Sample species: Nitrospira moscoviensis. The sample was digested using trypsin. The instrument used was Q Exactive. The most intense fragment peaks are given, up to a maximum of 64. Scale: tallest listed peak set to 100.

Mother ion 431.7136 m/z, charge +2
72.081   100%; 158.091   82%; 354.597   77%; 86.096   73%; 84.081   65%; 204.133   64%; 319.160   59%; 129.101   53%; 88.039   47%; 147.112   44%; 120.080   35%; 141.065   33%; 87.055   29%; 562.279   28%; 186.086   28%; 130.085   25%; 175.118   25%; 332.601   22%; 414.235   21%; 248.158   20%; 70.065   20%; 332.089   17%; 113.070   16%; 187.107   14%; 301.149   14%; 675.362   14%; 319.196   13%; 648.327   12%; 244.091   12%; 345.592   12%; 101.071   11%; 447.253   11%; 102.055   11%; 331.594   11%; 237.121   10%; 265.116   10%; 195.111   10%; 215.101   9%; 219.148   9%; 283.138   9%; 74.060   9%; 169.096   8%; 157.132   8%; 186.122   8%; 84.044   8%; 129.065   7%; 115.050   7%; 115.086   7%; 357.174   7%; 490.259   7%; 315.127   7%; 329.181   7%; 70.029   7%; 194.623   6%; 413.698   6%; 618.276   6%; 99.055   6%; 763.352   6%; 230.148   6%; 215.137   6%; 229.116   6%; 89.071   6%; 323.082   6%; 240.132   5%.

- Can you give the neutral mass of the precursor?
  861.413 Da, i.e. (m/z − 1.00728) × 2.

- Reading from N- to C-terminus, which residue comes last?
  R = arginine.

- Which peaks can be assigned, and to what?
  y1 175.118
y4 490.259
y6 648.327
y7 763.352
b2 215.101
y1-NH3 158.091
y4-NH3++ 237.121
a2 187.107
Imm-V 72.081
Imm-T 74.060
Imm-L/I 86.096
Imm-D 88.039

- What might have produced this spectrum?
  * VDGTLSDR, probable

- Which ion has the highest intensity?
  mz=72.081; ion=Imm-V; description=the immonium ion of valine

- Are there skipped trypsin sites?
  No.

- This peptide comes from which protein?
  3-isopropylmalate dehydratase large subunit (leuC, A0A0K2GK01), residues 171 to 178.

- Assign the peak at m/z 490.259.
  mz=490.259; ion=y4; description=the last 4 residues (LSDR), charge 1+